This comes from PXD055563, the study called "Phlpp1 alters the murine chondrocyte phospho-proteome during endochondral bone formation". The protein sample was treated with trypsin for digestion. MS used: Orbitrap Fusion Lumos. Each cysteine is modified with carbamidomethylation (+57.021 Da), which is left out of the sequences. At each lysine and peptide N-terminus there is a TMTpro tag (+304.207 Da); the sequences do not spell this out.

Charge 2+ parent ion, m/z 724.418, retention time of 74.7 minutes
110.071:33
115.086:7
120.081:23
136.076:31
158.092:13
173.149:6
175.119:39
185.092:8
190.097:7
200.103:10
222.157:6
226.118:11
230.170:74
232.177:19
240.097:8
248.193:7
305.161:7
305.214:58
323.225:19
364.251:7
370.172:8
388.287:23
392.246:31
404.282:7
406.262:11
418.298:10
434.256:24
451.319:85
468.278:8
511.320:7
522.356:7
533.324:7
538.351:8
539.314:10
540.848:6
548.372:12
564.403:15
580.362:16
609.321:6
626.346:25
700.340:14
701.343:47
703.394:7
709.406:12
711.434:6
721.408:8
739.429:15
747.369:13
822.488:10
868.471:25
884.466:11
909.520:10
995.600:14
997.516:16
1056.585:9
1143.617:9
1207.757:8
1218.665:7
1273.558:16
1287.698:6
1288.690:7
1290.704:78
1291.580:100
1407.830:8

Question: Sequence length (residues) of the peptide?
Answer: The peptide has 7 residues.

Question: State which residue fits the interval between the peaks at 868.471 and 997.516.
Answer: Between the peaks lies a gap of 129.045, matching glutamate (E), for which the residue mass is 129.043.

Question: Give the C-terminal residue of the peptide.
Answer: Lysine (K).

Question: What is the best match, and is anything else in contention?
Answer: SFSLEEK
Estimated probability: 99%

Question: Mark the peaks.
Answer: y1 = 451.319 | y2 = 580.362 | y3 = 709.406 | y4 = 822.488 | y5 = 909.520 | y6 = 1056.585 | b1 = 392.246 | b2 = 539.314 | b3 = 626.346 | b4 = 739.429 | b5 = 868.471 | b6 = 997.516 | a1 = 364.251 | a2 = 511.320 | a4 = 711.434 | Imm-F = 120.081 | cleaved tag = 305.214

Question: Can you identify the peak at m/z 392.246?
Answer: The ion b1 accounts for m/z 392.246: the first residue (S), charge 1+.

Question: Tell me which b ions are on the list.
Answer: b1, b2, b3, b4, b5 and b6.

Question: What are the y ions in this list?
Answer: y1, y2, y3, y4, y5 and y6.

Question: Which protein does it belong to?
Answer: PIN2/TERF1-interacting telomerase inhibitor 1 (Pinx1, Q9CZX5), residues 110 to 116.